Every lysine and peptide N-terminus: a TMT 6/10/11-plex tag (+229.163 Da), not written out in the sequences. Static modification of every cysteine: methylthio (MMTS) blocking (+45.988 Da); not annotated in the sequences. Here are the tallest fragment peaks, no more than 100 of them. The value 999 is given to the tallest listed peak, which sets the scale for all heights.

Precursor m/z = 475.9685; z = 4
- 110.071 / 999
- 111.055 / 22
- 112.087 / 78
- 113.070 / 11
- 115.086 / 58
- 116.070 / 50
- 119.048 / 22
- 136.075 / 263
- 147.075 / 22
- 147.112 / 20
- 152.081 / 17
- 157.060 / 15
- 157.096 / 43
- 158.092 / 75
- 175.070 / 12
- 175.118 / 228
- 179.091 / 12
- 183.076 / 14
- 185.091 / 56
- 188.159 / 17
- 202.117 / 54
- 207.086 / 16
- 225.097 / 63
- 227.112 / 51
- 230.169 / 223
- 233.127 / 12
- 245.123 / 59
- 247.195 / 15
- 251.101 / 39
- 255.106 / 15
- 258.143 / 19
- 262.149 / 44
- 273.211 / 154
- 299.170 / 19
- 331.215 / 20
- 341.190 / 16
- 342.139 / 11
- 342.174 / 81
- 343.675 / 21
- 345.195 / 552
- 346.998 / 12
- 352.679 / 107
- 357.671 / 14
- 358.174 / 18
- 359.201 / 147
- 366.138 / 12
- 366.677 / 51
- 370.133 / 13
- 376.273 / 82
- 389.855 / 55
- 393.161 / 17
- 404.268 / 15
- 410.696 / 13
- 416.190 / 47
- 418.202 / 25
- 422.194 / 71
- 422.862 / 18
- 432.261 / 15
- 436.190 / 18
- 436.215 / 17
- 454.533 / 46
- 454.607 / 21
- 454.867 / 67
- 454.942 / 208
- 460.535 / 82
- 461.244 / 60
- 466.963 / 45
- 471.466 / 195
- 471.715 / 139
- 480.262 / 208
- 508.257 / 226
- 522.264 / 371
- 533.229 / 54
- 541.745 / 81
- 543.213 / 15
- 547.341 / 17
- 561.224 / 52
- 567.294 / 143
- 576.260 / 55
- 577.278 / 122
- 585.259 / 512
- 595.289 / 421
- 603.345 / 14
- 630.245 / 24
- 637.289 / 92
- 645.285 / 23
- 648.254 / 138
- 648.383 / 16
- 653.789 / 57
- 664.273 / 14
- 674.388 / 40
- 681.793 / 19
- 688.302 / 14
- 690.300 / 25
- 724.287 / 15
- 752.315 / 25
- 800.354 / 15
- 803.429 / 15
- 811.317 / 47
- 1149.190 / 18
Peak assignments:
mz,ion
175.118,y1
262.149,y2
359.201,y3
522.264,y4
637.289,y5
752.315,y6
541.745,y9^2+
585.259,y10^2+
653.789,y11^2+
436.190,y11^3+
345.195,b1
508.257,b2
595.289,b3
366.677,b4^2+
422.194,b9^3+
690.300,b10^2+
460.535,b10^3+
158.092,y1-NH3
245.123,y2-NH3
341.190,y3-H2O
342.174,y3-NH3
533.229,y9-NH3^2+
688.302,y12-H2O^2+
577.278,b3-H2O
357.671,b4-H2O^2+
681.793,b10-NH3^2+
480.262,a2
567.294,a3
471.466,prec-H2O^4+
471.715,prec-NH3^4+
147.075,int(SS-CO)
157.060,int(SS-H2O)
157.096,int(PS-CO)
175.070,int(SS)
185.091,int(PS)
207.086,int(SH-H2O)
225.097,int(SH)
251.101,int(YS)
418.202,int(SSSR)
110.071,imm. H
112.087,imm. R-NH3
136.075,imm. Y
230.169,cleaved tag
Potential peptides:
1. DYSHSSSRDDYPSR 99%
Molecular formula: C76[13C]4H118N23[15N]O30
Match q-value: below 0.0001
Neutral mass: 1899.845 Da

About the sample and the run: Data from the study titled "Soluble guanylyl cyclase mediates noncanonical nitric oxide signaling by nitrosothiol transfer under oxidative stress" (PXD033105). The study covers Mus musculus and Rattus norvegicus. Digestion of the proteins employed trypsin. MS instrument: Q Exactive HF.